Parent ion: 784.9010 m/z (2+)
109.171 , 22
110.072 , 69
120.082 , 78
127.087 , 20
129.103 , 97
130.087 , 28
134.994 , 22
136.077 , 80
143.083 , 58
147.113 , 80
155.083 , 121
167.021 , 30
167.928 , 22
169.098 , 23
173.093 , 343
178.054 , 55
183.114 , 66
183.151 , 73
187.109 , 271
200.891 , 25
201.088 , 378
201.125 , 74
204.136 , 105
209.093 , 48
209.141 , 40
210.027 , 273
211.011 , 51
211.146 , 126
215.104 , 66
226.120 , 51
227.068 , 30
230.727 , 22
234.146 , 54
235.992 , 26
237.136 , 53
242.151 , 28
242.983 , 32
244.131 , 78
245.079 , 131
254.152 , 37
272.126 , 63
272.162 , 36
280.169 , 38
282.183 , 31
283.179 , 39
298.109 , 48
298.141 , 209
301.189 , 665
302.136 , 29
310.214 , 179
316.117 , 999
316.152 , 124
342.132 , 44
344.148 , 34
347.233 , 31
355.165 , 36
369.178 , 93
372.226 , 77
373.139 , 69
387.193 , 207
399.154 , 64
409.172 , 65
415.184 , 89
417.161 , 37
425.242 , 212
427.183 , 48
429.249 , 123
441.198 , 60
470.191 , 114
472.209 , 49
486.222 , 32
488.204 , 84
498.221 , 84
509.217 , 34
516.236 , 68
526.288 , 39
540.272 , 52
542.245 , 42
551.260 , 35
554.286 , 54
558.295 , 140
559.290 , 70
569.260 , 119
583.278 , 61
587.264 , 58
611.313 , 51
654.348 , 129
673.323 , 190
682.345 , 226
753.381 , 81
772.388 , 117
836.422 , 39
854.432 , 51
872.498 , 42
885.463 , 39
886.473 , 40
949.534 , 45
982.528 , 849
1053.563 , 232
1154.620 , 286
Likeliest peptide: AEDVTAPLVDEGAPGK
Conf.: secure, 99%
PTMs: none
Calculated mass: 1567.7730 Da
Precursor error: +9.2 ppm
Matched intensity: 72%
Bond coverage: 14 of 15
From protein: Microtubule-associated protein tau (MAPT, P10636)
Position in protein: 72-87
Neutral mass: 1567.787 Da
Cleavage: one end was not made by the enzyme
Order not shown by the fragments: A1-E2
Annotated peaks: 147.113: y1, 204.136: y2, 301.189: y3, 372.226: y4, 429.249: y5, 558.295: y6, 673.323: y7, 772.388: y8, 885.463: y9, 982.528: y10, 1053.563: y11, 1154.620: y12, 201.088: b2, 316.117: b3, 415.184: b4, 516.236: b5, 587.264: b6, 129.103: y1-H2O, 130.087: y1-NH3, 187.109: y2-NH3, 283.179: y3-H2O, 298.109: b3-H2O, 498.221: b5-H2O, 569.260: b6-H2O, 173.093: a2, 387.193: a4, 127.087: int PG-CO, 155.083: int PG, 169.098: int AP, 183.114: int VT-H2O, 183.151: int PL-CO, 201.125: int VT, 211.146: int PL, 215.104: int DV, 226.120: int GAP, 227.068: int ED-H2O, 245.079: int ED, 254.152: int VTA-H2O, 272.162: int VTA, 282.183: int APL, 298.141: int DVT-H2O, 310.214: int PLV, 316.152: int DVT, 344.148: int EDV, 355.165: int EGAP, 373.139: int DEGA, 425.242: int PLVD, 554.286: int PLVDE, 886.473: y9 isotope

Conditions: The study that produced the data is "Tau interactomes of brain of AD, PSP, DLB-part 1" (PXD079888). The sample analysed here came from Homo sapiens. Sample details: material: postmortem brain; clinical group: progressive supranuclear palsy; treatment: pull-down with T18 anti-misfolded tau antibody. Protease used: trypsin. Mass spectrometer: Q Exactive. Fragmentation method: HCD.